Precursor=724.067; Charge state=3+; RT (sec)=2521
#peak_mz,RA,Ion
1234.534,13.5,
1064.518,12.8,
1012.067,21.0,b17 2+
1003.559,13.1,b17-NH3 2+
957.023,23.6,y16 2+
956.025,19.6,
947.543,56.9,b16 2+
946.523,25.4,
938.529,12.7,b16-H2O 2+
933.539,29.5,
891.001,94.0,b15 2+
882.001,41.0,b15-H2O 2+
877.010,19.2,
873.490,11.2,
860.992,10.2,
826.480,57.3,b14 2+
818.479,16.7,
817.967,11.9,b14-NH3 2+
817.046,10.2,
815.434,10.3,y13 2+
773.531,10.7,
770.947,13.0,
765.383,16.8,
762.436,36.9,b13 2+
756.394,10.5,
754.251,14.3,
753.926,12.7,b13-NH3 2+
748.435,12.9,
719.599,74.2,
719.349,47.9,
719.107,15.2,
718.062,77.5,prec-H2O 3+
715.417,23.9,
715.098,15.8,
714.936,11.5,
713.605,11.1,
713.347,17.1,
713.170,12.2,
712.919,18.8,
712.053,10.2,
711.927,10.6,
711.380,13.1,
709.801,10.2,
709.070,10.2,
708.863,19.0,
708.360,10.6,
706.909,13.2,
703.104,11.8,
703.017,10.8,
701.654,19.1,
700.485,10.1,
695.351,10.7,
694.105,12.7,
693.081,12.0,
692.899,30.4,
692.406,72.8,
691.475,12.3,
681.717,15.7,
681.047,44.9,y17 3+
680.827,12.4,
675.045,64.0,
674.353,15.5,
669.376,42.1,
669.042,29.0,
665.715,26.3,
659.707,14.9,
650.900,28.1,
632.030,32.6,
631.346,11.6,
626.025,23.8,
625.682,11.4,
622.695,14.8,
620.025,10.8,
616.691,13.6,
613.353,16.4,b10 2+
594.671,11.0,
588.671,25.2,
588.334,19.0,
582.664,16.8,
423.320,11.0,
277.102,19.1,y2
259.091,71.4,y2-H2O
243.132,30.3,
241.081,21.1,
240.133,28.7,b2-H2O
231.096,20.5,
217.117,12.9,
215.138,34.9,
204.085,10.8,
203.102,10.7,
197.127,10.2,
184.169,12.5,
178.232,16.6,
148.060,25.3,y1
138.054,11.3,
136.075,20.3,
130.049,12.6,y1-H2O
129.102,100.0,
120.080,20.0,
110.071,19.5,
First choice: EKAVLRKERDNLAKELEE
Certainty: very likely
Alternatives: none close
Molecular formula: C92H160N28O32
Explained intensity: 30%
Bonds covered: 9 of 17
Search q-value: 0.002

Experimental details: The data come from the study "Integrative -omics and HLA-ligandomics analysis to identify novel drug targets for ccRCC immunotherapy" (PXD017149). The sample material stems from Homo sapiens. HLA ligandomics of clear cell renal cell carcinoma tumors, paired non-tumor kidney tissue and benign tissues was used to find tumor-exclusive HLA-presented peptides. These were intersected with ccRCC-enriched pathway genes from transcriptomics to propose immunotherapy targets. Experimental condition: material: tumor tissue; clinical group: clear cell renal cell carcinoma; extract: HLA class II peptides (Tü39 and L243 immunoprecipitation). No protease step here; the peptides were measured undigested. Spectra were recorded on LTQ Orbitrap using HCD fragmentation.